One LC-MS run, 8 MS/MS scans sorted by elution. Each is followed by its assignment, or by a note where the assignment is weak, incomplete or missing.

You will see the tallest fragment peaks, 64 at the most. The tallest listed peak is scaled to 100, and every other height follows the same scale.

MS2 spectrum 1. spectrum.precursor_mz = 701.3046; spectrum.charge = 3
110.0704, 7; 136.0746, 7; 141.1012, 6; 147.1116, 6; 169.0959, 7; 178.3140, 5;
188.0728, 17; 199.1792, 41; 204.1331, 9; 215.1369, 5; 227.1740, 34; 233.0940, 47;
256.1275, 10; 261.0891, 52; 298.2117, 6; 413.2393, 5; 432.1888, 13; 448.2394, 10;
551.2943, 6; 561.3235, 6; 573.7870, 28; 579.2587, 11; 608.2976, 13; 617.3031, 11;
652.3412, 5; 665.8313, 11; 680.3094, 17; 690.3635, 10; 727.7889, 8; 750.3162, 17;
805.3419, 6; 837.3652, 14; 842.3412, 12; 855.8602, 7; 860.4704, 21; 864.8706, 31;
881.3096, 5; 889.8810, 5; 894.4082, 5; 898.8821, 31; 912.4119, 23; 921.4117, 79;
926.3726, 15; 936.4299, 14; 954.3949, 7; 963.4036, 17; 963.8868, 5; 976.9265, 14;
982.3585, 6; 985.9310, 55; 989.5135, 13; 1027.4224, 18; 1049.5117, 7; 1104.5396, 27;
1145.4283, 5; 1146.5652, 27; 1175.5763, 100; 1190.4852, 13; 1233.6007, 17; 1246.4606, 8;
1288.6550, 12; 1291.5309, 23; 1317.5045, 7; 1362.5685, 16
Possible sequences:
- M(ox)EITQHATYTC(nem)TFC(nem)GK picked at isotope +2: leaning, 80%
Peak assignments:
y1: 147.1116
y2: 204.1331
y3: 432.1888
y4: 579.2587
y5: 680.3094
y12^2: 805.3419
y13^2: 855.8602
y14^2: 912.4119
y15^2: 976.9265
imm(H): 110.0704
imm(Y): 136.0746

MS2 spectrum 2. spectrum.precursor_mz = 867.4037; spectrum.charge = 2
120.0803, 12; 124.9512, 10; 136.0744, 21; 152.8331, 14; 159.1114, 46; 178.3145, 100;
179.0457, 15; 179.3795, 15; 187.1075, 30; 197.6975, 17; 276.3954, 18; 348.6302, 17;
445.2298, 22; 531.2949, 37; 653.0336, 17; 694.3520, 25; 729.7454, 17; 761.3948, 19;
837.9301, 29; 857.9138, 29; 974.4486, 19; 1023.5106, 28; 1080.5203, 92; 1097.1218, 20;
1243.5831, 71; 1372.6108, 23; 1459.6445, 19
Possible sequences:
- SVSSEYGDFESDGLIK picked at isotope +1: fairly confident, 90%
Peak assignments:
y7: 761.3948
y9: 1023.5106
y10: 1080.5203
y11: 1243.5831
y12: 1372.6108
y13: 1459.6445
b2: 187.1075
a2: 159.1114
imm(F): 120.0803
imm(Y): 136.0744

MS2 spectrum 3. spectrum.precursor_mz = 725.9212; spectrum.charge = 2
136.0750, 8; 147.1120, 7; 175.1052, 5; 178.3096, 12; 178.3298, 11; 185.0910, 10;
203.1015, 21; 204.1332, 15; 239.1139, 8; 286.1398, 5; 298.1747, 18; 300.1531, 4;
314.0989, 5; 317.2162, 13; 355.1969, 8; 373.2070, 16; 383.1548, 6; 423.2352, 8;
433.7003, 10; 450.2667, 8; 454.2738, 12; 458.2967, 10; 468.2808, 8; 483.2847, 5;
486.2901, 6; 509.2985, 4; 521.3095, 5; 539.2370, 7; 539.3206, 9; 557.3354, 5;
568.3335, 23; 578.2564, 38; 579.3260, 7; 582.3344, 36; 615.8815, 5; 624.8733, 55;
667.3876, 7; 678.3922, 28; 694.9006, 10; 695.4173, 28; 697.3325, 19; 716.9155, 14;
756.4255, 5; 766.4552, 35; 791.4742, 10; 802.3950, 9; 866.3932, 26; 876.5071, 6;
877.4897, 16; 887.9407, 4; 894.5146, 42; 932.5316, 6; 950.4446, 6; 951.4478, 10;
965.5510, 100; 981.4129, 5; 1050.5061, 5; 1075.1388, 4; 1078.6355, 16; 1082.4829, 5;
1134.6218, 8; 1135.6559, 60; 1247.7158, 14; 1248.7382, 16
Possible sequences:
- TTIGLAQALGAHLGK: confident, 99%
Peak assignments:
y1: 147.1120
y2: 204.1332
y3: 317.2162
y4: 454.2738
y6: 582.3344
y7: 695.4173
y8: 766.4552
y9: 894.5146
y10: 965.5510
y10^2: 483.2847
y11: 1078.6355
y12: 1135.6559
y12^2: 568.3335
y13: 1248.7382
y13^2: 624.8733
b2: 203.1015
b4: 373.2070
b5: 486.2901
b6: 557.3354
b8: 756.4255
b12: 1134.6218
b13: 1247.7158
y7-NH3: 678.3922
y9-NH3: 877.4897
b2-H2O: 185.0910
b3-H2O: 298.1747
b4-H2O: 355.1969
b5-H2O: 468.2808
b6-H2O: 539.3206
a2: 175.1052
a5: 458.2967
p-H2O^2: 716.9155

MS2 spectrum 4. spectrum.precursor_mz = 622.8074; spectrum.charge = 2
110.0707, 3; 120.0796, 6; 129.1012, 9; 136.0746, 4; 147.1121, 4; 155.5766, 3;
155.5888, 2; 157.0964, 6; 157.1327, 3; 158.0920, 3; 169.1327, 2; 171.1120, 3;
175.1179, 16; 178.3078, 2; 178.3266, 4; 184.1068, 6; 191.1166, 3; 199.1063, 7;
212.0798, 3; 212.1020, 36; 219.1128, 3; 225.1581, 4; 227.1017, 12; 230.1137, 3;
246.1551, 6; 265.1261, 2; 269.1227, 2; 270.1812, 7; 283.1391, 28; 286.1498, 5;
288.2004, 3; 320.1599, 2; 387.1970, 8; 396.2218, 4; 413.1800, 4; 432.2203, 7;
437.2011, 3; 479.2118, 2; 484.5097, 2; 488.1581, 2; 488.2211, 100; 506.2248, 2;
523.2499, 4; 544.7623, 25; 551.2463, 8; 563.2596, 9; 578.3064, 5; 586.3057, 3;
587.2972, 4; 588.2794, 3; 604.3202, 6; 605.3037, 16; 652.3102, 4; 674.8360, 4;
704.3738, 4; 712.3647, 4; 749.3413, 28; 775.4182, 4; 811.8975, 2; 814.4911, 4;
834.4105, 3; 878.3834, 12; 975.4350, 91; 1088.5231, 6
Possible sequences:
- GVLPEWMGEAR: confident, 99%
Peak assignments:
y1: 175.1179
y2: 246.1551
y4: 432.2203
y5: 563.2596
y6: 749.3413
y7: 878.3834
y8: 975.4350
y8^2: 488.2211
y9: 1088.5231
y9^2: 544.7623
b2: 157.0964
b3: 270.1812
y1-NH3: 158.0920
y8-H2O^2: 479.2118
a2: 129.1012
internal-PE-CO: 199.1063
internal-PE: 227.1017
internal-PEW: 413.1800

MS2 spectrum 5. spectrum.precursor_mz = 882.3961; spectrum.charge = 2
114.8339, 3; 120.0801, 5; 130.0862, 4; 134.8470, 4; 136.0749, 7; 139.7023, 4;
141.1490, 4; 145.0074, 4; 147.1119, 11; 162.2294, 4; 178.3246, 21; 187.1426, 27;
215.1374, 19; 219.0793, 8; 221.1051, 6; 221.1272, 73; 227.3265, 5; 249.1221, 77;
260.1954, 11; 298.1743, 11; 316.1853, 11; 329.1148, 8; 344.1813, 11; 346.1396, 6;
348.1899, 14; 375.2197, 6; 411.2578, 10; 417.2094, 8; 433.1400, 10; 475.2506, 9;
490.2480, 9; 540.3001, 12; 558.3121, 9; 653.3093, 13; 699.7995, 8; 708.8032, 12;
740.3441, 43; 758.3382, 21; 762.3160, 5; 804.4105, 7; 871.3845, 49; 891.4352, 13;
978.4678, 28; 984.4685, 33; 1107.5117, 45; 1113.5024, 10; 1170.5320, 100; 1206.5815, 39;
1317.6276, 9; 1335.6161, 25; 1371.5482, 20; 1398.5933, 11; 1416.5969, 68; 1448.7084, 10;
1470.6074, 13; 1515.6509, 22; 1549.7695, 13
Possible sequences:
- TFVC(nem)GEIM(ox)SYDDLK picked at isotope +2: fairly confident, 90%
Peak assignments:
y1: 147.1119
y2: 260.1954
y3: 375.2197
y4: 490.2480
y5: 653.3093
y6: 740.3441
b2: 249.1221
b3: 348.1899
b6: 762.3160
y1-NH3: 130.0862
a2: 221.1272
imm(F): 120.0801
imm(Y): 136.0749

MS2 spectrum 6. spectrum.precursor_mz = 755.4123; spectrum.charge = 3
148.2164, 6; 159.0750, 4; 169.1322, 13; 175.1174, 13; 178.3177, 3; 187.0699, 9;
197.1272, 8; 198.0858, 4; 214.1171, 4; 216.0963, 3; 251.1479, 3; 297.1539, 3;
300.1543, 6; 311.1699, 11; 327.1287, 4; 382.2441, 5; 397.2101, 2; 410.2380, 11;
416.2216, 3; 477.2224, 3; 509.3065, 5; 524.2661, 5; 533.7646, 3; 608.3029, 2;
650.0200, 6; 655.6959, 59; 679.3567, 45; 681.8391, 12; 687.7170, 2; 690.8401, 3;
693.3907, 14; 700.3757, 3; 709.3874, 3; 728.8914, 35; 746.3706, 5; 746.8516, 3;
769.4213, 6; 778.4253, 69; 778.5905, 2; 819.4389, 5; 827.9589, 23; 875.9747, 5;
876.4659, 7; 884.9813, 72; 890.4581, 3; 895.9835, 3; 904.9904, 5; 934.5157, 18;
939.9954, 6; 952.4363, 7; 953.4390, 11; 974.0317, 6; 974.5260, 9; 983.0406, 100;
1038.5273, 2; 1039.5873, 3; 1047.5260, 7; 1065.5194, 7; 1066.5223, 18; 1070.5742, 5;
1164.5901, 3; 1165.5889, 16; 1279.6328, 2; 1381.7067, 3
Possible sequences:
- DALPVNVVVPQTFNERPGRR: confident, 99%
Peak assignments:
y1: 175.1174
y11^2: 679.3567
y12^2: 728.8914
y13^2: 778.4253
y14^2: 827.9589
y15^2: 884.9813
y16^2: 934.5157
y17^2: 983.0406
y17^3: 655.6959
y18^2: 1039.5873
y18^3: 693.3907
b2: 187.0699
b3: 300.1543
b4: 397.2101
b7: 709.3874
y13-H2O^2: 769.4213
y14-NH3^2: 819.4389
y15-H2O^2: 875.9747
y15-NH3^2: 876.4659
y17-H2O^2: 974.0317
y17-NH3^2: 974.5260
a2: 159.0750
internal-PV-CO: 169.1322
internal-PV: 197.1272
internal-VN: 214.1171
internal-PVN: 311.1699
internal-PVNV: 410.2380
internal-PVNVV: 509.3065

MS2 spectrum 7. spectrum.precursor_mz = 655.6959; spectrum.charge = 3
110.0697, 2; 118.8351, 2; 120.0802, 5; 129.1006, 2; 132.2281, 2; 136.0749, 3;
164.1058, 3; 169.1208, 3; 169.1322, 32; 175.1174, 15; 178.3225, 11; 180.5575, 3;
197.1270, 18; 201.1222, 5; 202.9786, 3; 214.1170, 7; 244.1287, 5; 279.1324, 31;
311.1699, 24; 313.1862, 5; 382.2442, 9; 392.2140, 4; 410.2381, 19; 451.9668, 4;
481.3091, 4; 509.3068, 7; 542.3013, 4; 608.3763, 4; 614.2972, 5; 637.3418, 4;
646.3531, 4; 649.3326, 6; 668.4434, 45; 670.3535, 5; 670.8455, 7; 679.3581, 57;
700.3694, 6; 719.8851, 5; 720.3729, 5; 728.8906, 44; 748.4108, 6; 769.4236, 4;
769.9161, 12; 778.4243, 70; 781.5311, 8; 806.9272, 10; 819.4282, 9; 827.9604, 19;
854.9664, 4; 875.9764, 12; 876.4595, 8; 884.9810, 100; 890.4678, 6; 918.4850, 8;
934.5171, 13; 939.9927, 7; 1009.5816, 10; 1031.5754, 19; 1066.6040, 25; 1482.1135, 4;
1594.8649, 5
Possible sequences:
- PVNVVVPQTFNERPGRR: fairly confident, 90%
Peak assignments:
y1: 175.1174
y11^2: 679.3581
y12^2: 728.8906
y13^2: 778.4243
y14^2: 827.9604
y15^2: 884.9810
b2: 197.1270
b3: 311.1699
b4: 410.2381
b5: 509.3068
b6: 608.3763
y11-H2O^2: 670.3535
y11-NH3^2: 670.8455
y12-H2O^2: 719.8851
y12-NH3^2: 720.3729
y13-H2O^2: 769.4236
y13-NH3^2: 769.9161
y15-H2O^2: 875.9764
y15-NH3^2: 876.4595
a2: 169.1322
a4: 382.2442
a5: 481.3091
internal-VN: 214.1170
internal-VNV: 313.1862
imm(F): 120.0802

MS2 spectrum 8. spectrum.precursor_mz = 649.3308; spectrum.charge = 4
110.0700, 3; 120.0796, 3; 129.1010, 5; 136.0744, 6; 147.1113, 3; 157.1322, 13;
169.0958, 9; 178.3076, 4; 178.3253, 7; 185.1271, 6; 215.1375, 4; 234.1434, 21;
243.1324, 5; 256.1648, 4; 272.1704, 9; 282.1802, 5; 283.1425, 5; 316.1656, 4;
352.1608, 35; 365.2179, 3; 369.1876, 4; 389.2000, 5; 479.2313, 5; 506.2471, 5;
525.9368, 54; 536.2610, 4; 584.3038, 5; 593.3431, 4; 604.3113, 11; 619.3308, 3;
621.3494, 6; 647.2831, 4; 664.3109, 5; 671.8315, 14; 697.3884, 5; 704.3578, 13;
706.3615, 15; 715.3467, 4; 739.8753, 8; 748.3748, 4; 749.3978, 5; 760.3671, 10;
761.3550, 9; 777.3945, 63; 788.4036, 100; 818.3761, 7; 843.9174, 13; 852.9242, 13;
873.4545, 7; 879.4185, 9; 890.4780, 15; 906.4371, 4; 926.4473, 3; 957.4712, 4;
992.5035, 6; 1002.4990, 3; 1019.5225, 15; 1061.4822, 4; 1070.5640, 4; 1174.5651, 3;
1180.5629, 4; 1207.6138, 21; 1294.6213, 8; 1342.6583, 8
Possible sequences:
- LPFAYNALEPAISSQIME(-h2o)LHH(ox)SK: tentative, 50%
- LPFAYNALEPAISSQIME(-h2o)LH(ox)HSK: doubtful, 20%
- LPFAYNALEPAISSQIM(ox)E(-h2o)LHHSK: doubtful, 15%
Too few site-determining ions to place the modification firmly.
Peak assignments (best match):
y1: 147.1113
y2: 234.1434
y6: 748.3748
y7: 879.4185
y8: 992.5035
y11: 1294.6213
y12^2: 704.3578
y13^2: 739.8753
y14^2: 788.4036
y14^3: 525.9368
y15^2: 852.9242
b6: 706.3615
b7: 777.3945
b8: 890.4780
b9: 1019.5225
y1-H2O: 129.1010
y3-H2O: 369.1876
y4-H2O: 506.2471
y5-H2O: 619.3308
y15-H2O^2: 843.9174
b7-NH3: 760.3671
b8-NH3: 873.4545
b9-NH3: 1002.4990
a7: 749.3978
internal-AL-CO: 157.1322
internal-PA: 169.0958
internal-AL: 185.1271
internal-LE-CO: 215.1375
internal-LE: 243.1324
internal-PAI: 282.1802
internal-PFA: 316.1656
internal-PFAY: 479.2313
internal-PAISSQ: 584.3038
internal-PFAYNA: 664.3109
imm(H): 110.0700
imm(F): 120.0796
imm(Y): 136.0744

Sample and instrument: Species in the dataset: Yarrowia lipolytica and Rhodotorula toruloides. Experimental condition: strain: IFO0880; material: cells; method: label-free data-dependent acquisition, Orbitrap Fusion Lumos. Digestion was done with trypsin. Fragmented by HCD.